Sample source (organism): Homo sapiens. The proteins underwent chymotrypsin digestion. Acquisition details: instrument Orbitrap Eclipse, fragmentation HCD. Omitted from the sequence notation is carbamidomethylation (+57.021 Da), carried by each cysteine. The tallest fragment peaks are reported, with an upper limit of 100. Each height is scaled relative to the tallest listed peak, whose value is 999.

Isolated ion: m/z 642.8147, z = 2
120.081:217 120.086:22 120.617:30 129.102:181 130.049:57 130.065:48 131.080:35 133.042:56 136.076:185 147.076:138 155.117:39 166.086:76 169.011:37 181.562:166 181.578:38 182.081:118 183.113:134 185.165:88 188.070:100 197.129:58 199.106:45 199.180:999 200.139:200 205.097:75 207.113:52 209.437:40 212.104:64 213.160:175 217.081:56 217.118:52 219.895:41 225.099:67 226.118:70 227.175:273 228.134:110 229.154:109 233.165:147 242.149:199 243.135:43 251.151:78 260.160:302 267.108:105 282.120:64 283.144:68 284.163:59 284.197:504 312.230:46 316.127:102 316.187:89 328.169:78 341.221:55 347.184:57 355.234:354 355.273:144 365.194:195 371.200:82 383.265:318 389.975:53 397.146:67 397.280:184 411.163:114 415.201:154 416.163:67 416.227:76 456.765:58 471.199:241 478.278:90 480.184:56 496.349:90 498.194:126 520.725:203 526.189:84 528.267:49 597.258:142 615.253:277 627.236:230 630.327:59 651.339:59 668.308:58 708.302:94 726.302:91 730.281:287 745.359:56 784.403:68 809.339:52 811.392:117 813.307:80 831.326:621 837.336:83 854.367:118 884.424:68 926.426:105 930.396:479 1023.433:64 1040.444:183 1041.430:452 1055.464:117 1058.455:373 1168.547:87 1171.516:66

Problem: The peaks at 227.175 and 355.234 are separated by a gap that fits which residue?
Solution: Here the gap is 128.059, a match for glutamine (Q) with its residue mass of 128.059.

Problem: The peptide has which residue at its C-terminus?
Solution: Tryptophan (W).

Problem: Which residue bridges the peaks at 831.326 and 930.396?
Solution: They sit 99.070 apart, and that matches valine (V) (residue mass 99.068).

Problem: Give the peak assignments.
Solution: 205.097 = y1 +W, 471.199 = y3 +HE, 615.253 = y5 +GS, 730.281 = y6 +D, 831.326 = y7 +T, 416.163 = y7(2+), 930.396 = y8 +V, 1058.455 = y9 +Q, 227.175 = b2 +II, 355.234 = b3 +Q, 316.127 = y2-18, 1040.444 = y9-18, 1041.430 = y9-17, 520.725 = y9-18(2+), 199.180 = a2, 282.120 = internal GSH, 341.221 = internal IQV, 397.146 = internal DGSH, 411.163 = internal GSHE

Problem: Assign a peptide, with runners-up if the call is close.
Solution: IIQVTDGSHEW
Reliability: firm

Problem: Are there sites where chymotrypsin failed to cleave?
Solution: Zero.

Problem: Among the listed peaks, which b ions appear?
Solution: b2 and b3.

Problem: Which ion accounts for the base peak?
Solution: The m/z 199.180 peak is a2, meaning the first 2 residues (II), charge 1+, minus CO.